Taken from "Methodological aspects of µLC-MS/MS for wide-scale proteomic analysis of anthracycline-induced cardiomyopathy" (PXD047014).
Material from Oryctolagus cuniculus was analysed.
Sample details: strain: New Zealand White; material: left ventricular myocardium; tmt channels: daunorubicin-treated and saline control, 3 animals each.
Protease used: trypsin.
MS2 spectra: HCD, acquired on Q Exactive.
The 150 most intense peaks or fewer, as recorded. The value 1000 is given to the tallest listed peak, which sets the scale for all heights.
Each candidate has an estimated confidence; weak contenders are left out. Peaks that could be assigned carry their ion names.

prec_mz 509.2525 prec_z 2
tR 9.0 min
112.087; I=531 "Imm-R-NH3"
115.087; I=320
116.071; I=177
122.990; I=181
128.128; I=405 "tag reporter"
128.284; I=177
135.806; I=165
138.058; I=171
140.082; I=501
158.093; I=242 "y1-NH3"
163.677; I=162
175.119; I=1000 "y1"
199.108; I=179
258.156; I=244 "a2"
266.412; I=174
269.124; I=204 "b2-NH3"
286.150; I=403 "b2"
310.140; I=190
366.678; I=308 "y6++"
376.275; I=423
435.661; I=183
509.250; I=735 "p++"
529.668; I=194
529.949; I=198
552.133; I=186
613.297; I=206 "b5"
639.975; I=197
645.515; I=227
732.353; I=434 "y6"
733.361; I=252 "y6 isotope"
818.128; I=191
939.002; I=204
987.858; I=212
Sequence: [+42.0106]-SRPTETER
Confidence: 90%
Modified residues: acetylation on the N-terminus | Precursor error: +1.7 ppm | Backbone bonds with an ion: 3 of 7 | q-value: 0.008 | Precursor neutral mass: 1016.490 Da